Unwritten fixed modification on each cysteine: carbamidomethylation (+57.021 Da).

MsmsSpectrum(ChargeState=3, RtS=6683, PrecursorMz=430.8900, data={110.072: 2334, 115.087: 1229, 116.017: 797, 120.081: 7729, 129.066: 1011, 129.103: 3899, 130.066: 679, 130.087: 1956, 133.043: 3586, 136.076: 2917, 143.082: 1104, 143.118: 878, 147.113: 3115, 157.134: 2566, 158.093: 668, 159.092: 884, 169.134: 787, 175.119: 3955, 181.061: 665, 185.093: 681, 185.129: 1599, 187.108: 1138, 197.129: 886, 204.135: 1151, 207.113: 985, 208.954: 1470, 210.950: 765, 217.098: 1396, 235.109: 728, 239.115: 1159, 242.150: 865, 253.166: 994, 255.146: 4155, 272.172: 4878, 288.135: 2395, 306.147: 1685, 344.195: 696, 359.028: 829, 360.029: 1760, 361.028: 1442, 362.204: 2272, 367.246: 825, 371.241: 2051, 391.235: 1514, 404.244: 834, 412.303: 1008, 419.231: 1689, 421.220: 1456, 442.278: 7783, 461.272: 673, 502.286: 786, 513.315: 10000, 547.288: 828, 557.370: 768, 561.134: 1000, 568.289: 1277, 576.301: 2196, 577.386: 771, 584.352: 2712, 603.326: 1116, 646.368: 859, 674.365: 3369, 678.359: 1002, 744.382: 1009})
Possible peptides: {"FSAIQCAAAVPR": "90%"}
PTMs: only the fixed ones; Formula: C56H91N17O16S; Error: -5.3 ppm; Backbone bonds with an ion: 10 of 11; Precursor neutral mass: 1289.648 Da
Fragment ions: 175.12 y1+, 272.17 y2+, 371.24 y3+, 442.28 y4+, 513.32 y5+, 584.35 y6+, 744.38 y7+, 235.11 b2+, 306.15 b3+, 419.23 b4+, 547.29 b5+, 158.09 y1-NH3+, 255.15 y2-NH3+, 217.10 b2-H2O+, 288.14 b3-H2O+, 207.11 a2+, 391.24 a4+, 115.09 int. AA-CO, 143.08 int. AA, 157.13 int. AI-CO, 169.13 int. VP-CO, 185.13 int. AI, 197.13 int. VP, 242.15 int. IQ, 120.08 immonium F, 133.04 immonium C(cam)

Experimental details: This sample is of Homo sapiens origin. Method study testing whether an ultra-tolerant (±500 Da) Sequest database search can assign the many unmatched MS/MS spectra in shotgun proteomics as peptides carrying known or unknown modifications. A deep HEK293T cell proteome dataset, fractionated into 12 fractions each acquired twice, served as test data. Experimental condition: strain: HEK293T; material: cells; method: Q Exactive, data-dependent MS/MS. Enzyme used for proteolysis: trypsin. Method used for fragmentation: HCD.